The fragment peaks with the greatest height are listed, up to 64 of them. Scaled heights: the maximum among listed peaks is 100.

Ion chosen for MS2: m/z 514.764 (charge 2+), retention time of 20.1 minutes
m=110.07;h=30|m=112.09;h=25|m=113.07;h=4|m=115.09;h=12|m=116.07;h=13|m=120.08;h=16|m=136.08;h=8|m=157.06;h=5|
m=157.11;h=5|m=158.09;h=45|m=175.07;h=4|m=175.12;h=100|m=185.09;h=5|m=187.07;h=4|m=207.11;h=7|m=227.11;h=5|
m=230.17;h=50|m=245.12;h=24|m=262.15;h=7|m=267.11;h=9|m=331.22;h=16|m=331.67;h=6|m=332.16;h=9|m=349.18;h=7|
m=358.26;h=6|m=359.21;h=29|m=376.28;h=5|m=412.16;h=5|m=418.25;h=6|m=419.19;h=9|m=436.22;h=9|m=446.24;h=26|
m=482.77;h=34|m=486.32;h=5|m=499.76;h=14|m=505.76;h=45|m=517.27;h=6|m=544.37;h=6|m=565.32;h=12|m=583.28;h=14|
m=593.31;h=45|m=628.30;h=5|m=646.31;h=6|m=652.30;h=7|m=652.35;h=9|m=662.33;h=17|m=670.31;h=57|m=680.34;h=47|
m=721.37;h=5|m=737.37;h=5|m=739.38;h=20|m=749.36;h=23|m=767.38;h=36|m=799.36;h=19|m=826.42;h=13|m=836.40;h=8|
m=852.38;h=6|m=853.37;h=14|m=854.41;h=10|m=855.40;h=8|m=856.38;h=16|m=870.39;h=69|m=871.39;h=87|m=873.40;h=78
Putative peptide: [TMT6plex]-ESFSSSR
Conf.: confident, 99%
Modifications: a TMT 6/10/11-plex tag on the N-terminus | Elemental formula: C40[13C]4H70N11[15N]O16 | Calculated monoisotopic mass: 1027.5137 Da | Intensity explained: 60% | Bond coverage: 6 of 6 | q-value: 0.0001 | Species: Mus musculus | Stretches of unproven order: none
Peak identities: R-NH3 immonium 112.09, F immonium 120.08, int(SS-H2O) 157.06, y1-H2O 157.11, y1-NH3 158.09, int(SS) 175.07, y1 175.12, whole tag 230.17, y2-NH3 245.12, y2 262.15, a1 331.22, y3-NH3 332.16, y3 349.18, b1 359.21, a2 418.25, y4-NH3 419.19, y4 436.22, b2 446.24, precursor-H2O++ 505.76, a3 565.32, y5 583.28, b3 593.31, y6-H2O 652.30, a4 652.35, b4-H2O 662.33, y6 670.31, b4 680.34, a5 739.38, b5-H2O 749.36, b5 767.38, a6 826.42, b6-H2O 836.40, b6 854.41

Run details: This one is from Mus musculus. Experimental condition: strain: C57BL/6N; sex: male and female mixed in TMT set. The digesting enzyme was trypsin. The instrument was Orbitrap Exploris 240, and the fragmentation method was HCD.